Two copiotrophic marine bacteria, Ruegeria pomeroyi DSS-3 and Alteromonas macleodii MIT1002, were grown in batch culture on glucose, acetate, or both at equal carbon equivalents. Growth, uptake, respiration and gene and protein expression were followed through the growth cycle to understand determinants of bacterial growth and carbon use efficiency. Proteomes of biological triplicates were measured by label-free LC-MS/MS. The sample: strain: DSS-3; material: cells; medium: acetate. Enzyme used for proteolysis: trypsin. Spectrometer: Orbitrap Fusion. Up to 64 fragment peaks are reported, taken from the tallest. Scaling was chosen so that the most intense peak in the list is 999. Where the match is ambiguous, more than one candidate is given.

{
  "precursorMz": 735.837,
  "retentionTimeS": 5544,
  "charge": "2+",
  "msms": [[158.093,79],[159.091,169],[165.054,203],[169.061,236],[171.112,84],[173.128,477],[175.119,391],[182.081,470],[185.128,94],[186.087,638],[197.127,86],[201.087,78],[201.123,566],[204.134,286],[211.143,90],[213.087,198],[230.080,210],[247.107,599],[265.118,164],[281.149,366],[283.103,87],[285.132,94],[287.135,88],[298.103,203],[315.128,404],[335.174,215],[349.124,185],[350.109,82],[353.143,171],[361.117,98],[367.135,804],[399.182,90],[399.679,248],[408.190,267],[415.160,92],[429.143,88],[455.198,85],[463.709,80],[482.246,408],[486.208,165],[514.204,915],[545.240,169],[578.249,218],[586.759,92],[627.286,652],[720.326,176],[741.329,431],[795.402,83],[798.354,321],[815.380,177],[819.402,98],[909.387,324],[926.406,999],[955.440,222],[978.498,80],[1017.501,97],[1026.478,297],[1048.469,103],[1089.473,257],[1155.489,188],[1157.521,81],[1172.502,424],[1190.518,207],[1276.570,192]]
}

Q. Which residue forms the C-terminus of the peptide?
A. Tyrosine (Y)

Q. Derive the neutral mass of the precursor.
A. Evaluating 2 × (m/z − 1.00728) gives 1469.659 Da.

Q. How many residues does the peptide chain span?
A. The peptide has 12 residues.

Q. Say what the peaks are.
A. b8 926.406, b4 514.204, b3 367.135, b5 627.286, int(GQ) 186.087, int(YT-H2O) 247.107, int(TV) 201.123, int(TV-CO) 173.128, y1 182.081, b6 741.329, b10-H2O 1172.502, y2 281.149, b8-NH3 909.387, b7 798.354, b9 1089.473, b7++ 399.679, b2 230.080, b10 1190.518, b3-H2O 349.124, b9++ 545.240, a4 486.208, int(YT) 265.118, int(HF) 285.132, b10-H2O++ 586.759, b8-NH3++ 455.198, b3-NH3 350.109, b8++ 463.709, int(GQ-CO) 158.093

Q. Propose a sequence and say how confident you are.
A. DNHFLNGQYTVY
Assignment confidence: 0.99
Other candidates: n/a

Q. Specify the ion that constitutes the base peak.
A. Peak m/z 926.406 -> b8: the first 8 residues (DNHFLNGQ), charge 1+.

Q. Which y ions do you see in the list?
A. y1 and y2.